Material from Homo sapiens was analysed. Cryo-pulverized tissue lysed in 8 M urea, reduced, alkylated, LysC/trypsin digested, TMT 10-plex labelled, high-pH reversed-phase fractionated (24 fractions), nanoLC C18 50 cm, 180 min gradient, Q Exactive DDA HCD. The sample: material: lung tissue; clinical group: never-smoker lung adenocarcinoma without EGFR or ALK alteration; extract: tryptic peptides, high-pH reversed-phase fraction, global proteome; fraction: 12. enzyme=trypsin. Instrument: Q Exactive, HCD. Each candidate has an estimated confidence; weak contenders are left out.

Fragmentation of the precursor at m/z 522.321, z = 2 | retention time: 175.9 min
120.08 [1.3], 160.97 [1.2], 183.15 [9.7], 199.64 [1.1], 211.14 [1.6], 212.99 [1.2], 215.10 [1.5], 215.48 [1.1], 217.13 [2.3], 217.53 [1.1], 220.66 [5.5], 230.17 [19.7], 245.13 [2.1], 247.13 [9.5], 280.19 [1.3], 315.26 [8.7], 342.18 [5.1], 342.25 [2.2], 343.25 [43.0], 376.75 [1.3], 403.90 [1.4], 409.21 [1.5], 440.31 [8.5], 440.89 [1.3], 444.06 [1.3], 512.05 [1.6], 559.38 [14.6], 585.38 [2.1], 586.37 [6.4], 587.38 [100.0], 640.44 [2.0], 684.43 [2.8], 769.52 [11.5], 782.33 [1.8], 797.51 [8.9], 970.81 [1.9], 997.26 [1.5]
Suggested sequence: (tmt)-LPFPIID, 90%
Modified residues: a TMT 6/10/11-plex tag on the N-terminus
Chemical formula: C49[13C]4H83N8[15N]O12
Intensity explained: 86%
Cleavages seen: 5 of 6
Protein match: Peroxiredoxin-6 (PRDX6, P30041)
Taxon: Homo sapiens
Precursor neutral mass: 1042.627 Da
Order not fixed by the main ion series: I6-D7
Peaks accounted for:
247.13 y2
343.25 b1
440.31 b2
587.38 b3
684.43 b4
797.51 b5
315.26 a1
559.38 a3
769.52 a5
183.15 PI-28 internal
211.14 PI internal
217.13 PF-28 internal
245.13 PF internal
342.18 PFP internal
120.08 immonium F
230.17 whole tag